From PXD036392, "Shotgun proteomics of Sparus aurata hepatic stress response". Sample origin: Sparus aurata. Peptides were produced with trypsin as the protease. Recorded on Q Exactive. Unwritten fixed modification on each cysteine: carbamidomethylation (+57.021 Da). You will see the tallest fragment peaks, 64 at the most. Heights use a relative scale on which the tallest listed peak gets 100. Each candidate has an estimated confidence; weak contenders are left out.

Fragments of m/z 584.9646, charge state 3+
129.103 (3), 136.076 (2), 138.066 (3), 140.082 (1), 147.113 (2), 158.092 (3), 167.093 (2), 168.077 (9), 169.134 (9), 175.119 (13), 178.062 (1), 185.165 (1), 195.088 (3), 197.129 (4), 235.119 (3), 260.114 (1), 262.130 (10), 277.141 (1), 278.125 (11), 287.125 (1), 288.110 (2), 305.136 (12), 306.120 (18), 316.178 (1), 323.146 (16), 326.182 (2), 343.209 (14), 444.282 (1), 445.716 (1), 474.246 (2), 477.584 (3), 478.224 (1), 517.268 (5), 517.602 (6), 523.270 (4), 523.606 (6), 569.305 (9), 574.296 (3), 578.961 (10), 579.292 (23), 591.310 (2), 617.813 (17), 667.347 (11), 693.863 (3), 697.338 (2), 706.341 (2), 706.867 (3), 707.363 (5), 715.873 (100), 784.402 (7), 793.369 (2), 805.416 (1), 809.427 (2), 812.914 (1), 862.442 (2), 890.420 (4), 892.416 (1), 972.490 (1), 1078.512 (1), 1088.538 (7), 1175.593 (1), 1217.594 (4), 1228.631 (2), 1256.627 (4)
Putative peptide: QGHPVSGTYTRPEPAR
Est. probability: 0.99
Next best: none
Modified residues: none; Chemical formula: C75H117N25O24; Theoretical neutral mass: 1751.8703 Da; Mass error: +0.9 ppm; Bonds covered: 9 of 15; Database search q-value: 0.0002; Measured neutral mass: 1751.872 Da; Order not shown by the fragments: G7-R11, P12-E13, P14-A15
Labelled peaks: {"y1": 175.119, "y3": 343.209, "y5": 569.305, "y10++": 574.296, "y11++": 617.813, "y12++": 667.347, "y13++": 715.873, "y13+++": 477.584, "y14++": 784.402, "y14+++": 523.270, "y15++": 812.914, "b3": 323.146, "y3-NH3": 326.182, "y7-NH3": 809.427, "y8-NH3": 972.490, "y11-NH3": 1217.594, "y13-H2O++": 706.867, "y13-NH3++": 707.363, "b2-H2O": 168.077, "b3-H2O": 305.136, "b3-NH3": 306.120, "a2": 158.092, "precursor-H2O+++": 578.961, "precursor-NH3+++": 579.292, "internal GH-CO": 167.093, "internal PV-CO": 169.134, "internal GH": 195.088, "internal PV": 197.129, "internal HP": 235.119, "imm(Y)": 136.076, "y14+++ M+1": 523.606}